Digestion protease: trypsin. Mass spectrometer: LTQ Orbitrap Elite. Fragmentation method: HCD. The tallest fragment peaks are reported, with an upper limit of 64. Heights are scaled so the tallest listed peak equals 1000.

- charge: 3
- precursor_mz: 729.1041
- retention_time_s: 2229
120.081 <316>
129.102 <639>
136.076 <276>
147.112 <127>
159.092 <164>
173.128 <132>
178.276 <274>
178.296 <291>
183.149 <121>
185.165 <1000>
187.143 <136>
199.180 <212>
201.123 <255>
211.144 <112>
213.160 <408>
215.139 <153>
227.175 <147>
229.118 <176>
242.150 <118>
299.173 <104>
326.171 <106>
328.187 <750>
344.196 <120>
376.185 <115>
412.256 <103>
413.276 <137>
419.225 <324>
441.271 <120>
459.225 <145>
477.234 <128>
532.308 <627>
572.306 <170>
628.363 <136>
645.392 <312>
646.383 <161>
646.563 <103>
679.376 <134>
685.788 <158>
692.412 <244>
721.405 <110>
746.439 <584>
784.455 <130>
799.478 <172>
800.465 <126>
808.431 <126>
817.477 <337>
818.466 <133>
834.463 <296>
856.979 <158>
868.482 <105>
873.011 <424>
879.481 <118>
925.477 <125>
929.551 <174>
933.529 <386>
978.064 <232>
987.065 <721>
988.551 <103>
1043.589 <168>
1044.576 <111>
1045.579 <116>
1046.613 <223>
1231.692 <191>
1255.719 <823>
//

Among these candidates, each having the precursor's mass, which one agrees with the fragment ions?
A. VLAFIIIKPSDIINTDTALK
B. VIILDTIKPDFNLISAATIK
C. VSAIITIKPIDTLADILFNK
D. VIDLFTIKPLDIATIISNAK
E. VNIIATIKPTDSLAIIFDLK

The answer is VIDLFTIKPLDIATIISNAK, option D. Matches (b and y ions) = 4 for A, 5 for B, 2 for C, 17 for D and 1 for E.

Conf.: highly likely, 90%
Peak annotations: a2 (185.17), b11 (1255.72), b3 (328.19), y18++ (987.07), y1-H2O (129.10), y5 (532.31), y7 (746.44), y16++ (873.01), b2 (213.16), y8 (817.48), y4 (419.23), immonium F (120.08), y6 (645.39), y2-NH3 (201.12), y13++ (692.41), y18-H2O++ (978.06), int. II-CO (199.18), int. ID (229.12), y17++ (929.55), y15++ (799.48), int. TI (215.14), int. II (227.18), a4 (413.28), int. TI-CO (187.14), b11++ (628.36), b7-H2O (784.46), int. DLFT (477.23), y1 (147.11), int. PL-CO (183.15), b4 (441.27), y10 (1045.58), int. DLF (376.19), int. PL (211.14), int. PLD (326.17)